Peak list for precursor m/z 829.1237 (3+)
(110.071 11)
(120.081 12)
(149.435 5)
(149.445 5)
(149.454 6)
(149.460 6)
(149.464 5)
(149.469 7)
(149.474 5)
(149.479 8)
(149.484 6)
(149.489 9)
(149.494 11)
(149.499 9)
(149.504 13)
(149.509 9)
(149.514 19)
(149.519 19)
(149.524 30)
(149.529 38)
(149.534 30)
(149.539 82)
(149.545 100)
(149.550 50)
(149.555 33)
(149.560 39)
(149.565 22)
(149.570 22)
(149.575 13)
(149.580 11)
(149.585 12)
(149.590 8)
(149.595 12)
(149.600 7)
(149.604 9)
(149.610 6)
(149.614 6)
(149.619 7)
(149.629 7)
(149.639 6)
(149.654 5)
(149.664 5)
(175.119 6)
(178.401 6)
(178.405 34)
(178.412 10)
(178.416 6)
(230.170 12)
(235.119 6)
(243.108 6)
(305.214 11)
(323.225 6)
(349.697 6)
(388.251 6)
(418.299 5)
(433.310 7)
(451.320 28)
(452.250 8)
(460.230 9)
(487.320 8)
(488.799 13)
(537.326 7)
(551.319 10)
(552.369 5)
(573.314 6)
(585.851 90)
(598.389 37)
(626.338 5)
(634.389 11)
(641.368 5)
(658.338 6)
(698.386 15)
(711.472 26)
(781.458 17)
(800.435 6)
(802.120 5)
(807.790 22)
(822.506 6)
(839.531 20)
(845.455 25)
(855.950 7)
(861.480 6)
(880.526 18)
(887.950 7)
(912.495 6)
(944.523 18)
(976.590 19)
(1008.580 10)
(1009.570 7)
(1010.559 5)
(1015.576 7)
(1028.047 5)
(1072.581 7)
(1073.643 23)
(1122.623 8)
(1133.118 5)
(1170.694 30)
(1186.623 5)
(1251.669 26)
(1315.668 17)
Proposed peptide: [TMTpro]-M[Oxidation]VFFVQNEPPHQIFK[TMTpro] - 99%
PTMs: a TMTpro tag on the N-terminus, oxidation on M1 and a TMTpro tag on K15 | Elemental formula: C105[13C]14H179N23[15N]4O28S | Error: +0.3 ppm | Intensity explained: 40% | Protein's organism: Homo sapiens | Precursor neutral mass: 2484.349 Da
Assigned peaks:
585.851 y7²⁺
598.389 y2
1170.694 y7
451.320 y1
711.472 y3
1251.669 b8-CH4SO
845.455 b4
1073.643 y6
807.790 precursor-CH4SO³⁺
839.531 y4
976.590 y5
880.526 b5-CH4SO
944.523 b5
781.458 b4-CH4SO
1315.668 b8
698.386 b3
488.799 y5²⁺
120.081 immonium F
634.389 b3-CH4SO
305.214 intact tag
110.071 immonium H
551.319 b2
1008.580 b6-CH4SO
460.230 internal PPHQ
1122.623 b7-CH4SO
487.320 b2-CH4SO
452.250 b1
433.310 y1-H2O
537.326 y6²⁺
1072.581 b6
887.950 b12²⁺
822.506 y4-NH3
573.314 internal PPHQI
641.368 y8-H2O²⁺
1186.623 b7

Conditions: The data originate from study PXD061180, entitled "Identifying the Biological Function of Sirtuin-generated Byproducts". Sample: Homo sapiens. The sample: strain: HCT116; material: cell lysate; extract: soluble fraction after 48-58 °C heat gradient; multiplexed treatments: water control, O-acetyl-ADP-ribose, ADP-ribose, nicotinamide, NAD, AMP (1 mM each). Proteins were proteolysed with trypsin. Recorded with HCD fragmentation (instrument: Orbitrap Fusion Lumos).